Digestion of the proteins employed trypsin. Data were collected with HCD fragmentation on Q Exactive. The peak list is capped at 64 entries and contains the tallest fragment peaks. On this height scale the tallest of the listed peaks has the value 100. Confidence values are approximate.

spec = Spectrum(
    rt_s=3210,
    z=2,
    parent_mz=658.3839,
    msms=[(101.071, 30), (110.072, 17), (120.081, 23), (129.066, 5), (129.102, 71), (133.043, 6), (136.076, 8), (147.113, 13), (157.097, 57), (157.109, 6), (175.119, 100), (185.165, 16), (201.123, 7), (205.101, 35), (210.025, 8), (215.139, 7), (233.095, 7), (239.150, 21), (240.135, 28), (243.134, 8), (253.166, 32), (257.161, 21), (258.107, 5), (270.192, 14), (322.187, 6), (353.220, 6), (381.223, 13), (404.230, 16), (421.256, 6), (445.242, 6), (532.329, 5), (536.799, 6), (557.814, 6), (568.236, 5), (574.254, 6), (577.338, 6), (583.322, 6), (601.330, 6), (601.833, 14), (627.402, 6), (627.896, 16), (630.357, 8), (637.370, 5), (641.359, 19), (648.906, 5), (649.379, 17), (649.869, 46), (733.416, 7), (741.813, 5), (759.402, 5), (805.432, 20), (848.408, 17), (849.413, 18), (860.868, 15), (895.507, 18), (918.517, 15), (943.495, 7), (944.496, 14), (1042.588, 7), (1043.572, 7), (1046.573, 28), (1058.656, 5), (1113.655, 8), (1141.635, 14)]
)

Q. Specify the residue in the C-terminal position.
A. That is arginine (R).

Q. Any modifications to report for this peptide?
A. Negative.

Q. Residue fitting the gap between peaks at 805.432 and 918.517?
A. The spacing of 113.085 matches leucine or isoleucine (L/I), whose residue mass is 113.084.

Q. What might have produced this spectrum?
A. LRQINNGVFVR - 99%

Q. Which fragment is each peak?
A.
imm(Q) 101.07
imm(F) 120.08
int. GV-CO 129.10
int. GV 157.10
y1-H2O 157.11
y1 175.12
b2-NH3 253.17
y2-NH3 257.16
b2 270.19
b3-NH3 381.22
y3-NH3 404.23
y3 421.26
y5 577.34
y10 2+ 601.83
parent-H2O 2+ 649.38
parent-NH3 2+ 649.87
y7 805.43
b8 895.51
y8 918.52
b9 1042.59
y9 1046.57
a10 1113.66
b10 1141.64

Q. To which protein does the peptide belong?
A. Large ribosomal subunit protein uL30 (NEMVEDRAFT_v1g245394, A7SHY5), residues 111 to 121.

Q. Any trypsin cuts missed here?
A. 1; cleavage was missed after R2.

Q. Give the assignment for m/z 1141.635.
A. That peak, m/z 1141.635, is b10: the first 10 residues (LRQINNGVFV), charge 1+.